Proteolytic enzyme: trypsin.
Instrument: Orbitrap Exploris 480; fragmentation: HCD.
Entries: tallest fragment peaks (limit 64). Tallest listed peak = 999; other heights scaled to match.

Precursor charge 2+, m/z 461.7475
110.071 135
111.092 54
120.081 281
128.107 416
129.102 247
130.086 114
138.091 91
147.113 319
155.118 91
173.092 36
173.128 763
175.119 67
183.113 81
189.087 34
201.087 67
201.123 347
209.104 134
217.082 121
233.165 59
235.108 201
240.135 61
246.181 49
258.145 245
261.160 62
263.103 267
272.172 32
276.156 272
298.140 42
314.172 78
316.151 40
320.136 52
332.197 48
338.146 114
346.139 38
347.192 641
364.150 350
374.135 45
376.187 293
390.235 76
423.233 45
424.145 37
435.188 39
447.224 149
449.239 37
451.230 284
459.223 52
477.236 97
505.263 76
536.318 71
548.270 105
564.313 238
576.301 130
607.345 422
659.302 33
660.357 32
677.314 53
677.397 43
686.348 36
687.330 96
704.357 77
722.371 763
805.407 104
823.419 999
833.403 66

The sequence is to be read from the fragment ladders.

Precursor (2+) at m/z 461.7475: neutral mass 921.480 Da.

y ladder as read from the C-terminus, with water plus a proton (19.018) as the base:
y1 147.113: +128.095 = K
y2 276.156: +129.043 = E
y3 347.192: +71.036 = A
y5 607.345: +260.153 = a gap that could be F + L/I
y6 722.371: +115.026 = D
y7 823.419: +101.048 = T
From the final y ion to the full peptide (MH+): 99.07 = V

The b ladder begins at 1.007 (a proton) and is read from the N-terminus:
b2 201.123: +200.116 = a gap that could be L/I + S, or T + V
b3 316.151: +115.028 = D
b5 576.301: +260.150 = a gap that could be F + L/I
Last b -> MH+ - H2O (whole peptide): 328.18 = a stretch of undetermined residues

That gives VTD(260.150 Da)AEK; these steps do not settle the rest.

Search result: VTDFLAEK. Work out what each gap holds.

FL weighs 260.152, for the gap of 260.150.
Whole peptide: calculated 921.481 Da, measured 921.480.

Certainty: 0.99
Marked peaks: 120.08 immonium F; 129.10 y1-H2O+; 130.09 y1-NH3+; 147.11 y1+; 173.09 int AE-CO; 173.13 a2+; 183.11 b2-H2O+; 189.09 int TD-CO; 201.09 int AE; 201.12 b2+; 217.08 int TD; 233.17 int FL-CO; 235.11 int DF-CO; 258.15 y2-H2O+; 261.16 int FL; 263.10 int DF; 276.16 y2+; 298.14 b3-H2O+; 314.17 int LAE; 316.15 b3+; 332.20 int FLA; 346.14 int TDF-H2O; 347.19 y3+; 364.15 int TDF; 376.19 int DFL; 447.22 int DFLA; 477.24 int TDFL; 576.30 b5+; 607.35 y5+; 704.36 y6-H2O+; 722.37 y6+; 805.41 y7-H2O+; 823.42 y7+
Probable second peptide in the scan: HAELLLQADGSVK/3 at m/z 460.92, with 209.10 b2+; 246.18 y2+; 338.15 b3+; 390.24 y4+; 451.23 b4+; 505.26 y5+; 564.31 b5+; 677.40 b6+